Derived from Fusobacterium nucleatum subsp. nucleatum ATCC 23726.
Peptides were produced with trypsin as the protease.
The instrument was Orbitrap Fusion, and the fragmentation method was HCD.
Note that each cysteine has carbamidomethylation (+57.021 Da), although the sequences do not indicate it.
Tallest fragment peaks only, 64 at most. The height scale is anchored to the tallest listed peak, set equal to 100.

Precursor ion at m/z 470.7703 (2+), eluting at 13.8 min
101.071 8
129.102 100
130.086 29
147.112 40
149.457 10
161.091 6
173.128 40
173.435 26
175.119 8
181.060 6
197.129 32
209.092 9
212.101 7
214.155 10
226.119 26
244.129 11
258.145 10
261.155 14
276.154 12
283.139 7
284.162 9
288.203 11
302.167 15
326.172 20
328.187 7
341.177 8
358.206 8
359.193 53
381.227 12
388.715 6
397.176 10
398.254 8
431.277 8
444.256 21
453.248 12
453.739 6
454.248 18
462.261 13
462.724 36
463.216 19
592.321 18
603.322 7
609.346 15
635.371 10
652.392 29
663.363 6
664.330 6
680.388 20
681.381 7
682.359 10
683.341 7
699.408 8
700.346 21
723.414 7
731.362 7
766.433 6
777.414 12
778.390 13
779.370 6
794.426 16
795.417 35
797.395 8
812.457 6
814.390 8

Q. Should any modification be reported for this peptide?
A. No, there is none to report.

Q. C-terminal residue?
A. K, that is, lysine.

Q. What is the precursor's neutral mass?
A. Taking the proton mass 1.00728 off the m/z and then multiplying by 2 gives 939.526 Da.

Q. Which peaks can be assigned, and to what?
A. 129.10: y1-H2O, 147.11: y1, 652.39: a6, 130.09: y1-NH3, 680.39: b6, 592.32: b5-NH3, 794.43: b7, 609.35: b5, 261.16: y2, 462.26: parent-NH3 2+, 381.23: b3-NH3, 244.13: y2-NH3, 214.16: a2, 682.36: y6-NH3, 398.25: b3, 101.07: a1, 283.14: internal PNA, 388.72: b7-H2O 2+, 663.36: b6-NH3, 766.43: a7

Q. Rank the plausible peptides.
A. QIRPNANK
Reliability: very likely
Other candidates: -

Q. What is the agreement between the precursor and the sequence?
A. Calculated m/z 470.7698 implies an error of +1.1 ppm.

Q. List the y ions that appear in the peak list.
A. y1 and y2.

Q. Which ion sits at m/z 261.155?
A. m/z 261.155 is assigned as y2, that is, the last 2 residues (NK), charge 1+.